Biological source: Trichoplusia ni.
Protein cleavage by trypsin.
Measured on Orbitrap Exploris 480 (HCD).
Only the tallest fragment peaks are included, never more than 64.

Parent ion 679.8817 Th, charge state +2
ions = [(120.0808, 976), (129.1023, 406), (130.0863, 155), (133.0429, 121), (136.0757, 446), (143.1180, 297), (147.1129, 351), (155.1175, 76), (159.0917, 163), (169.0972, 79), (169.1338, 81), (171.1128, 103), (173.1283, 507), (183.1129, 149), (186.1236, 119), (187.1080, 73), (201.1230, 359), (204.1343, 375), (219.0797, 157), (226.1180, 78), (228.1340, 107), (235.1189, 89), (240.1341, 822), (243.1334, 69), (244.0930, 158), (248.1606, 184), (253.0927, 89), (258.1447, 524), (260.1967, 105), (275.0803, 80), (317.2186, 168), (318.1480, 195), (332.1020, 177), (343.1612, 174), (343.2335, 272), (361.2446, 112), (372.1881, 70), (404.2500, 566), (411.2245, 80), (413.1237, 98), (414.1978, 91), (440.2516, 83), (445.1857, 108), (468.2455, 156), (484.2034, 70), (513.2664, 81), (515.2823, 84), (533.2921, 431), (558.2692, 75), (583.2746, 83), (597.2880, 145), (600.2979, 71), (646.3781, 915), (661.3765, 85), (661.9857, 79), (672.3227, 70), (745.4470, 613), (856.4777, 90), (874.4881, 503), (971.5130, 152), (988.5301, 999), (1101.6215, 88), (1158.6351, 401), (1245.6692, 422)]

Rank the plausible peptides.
{"LSGLNEVLESLGK": "99%"}

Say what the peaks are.
129.1023 y(1)-H2O; 130.0863 y(1)-NH3; 143.1180 GL-CO internal; 147.1129 y(1); 171.1128 GL internal; 173.1283 a(2); 183.1129 b(2)-H2O; 186.1236 y(2)-H2O; 187.1080 y(2)-NH3; 201.1230 b(2); 204.1343 y(2); 228.1340 LN internal; 240.1341 b(3)-H2O; 243.1334 LE internal; 244.0930 NE internal; 258.1447 b(3); 317.2186 y(3); 343.1612 NEV internal; 372.1881 SGLN internal; 404.2500 y(4); 414.1978 GLNE internal; 468.2455 b(5)-NH3; 515.2823 y(5)-H2O; 533.2921 y(5); 597.2880 b(6)-NH3; 646.3781 y(6); 745.4470 y(7); 856.4777 y(8)-H2O; 874.4881 y(8); 971.5130 y(9)-NH3; 988.5301 y(9); 1101.6215 y(10); 1158.6351 y(11); 1245.6692 y(12)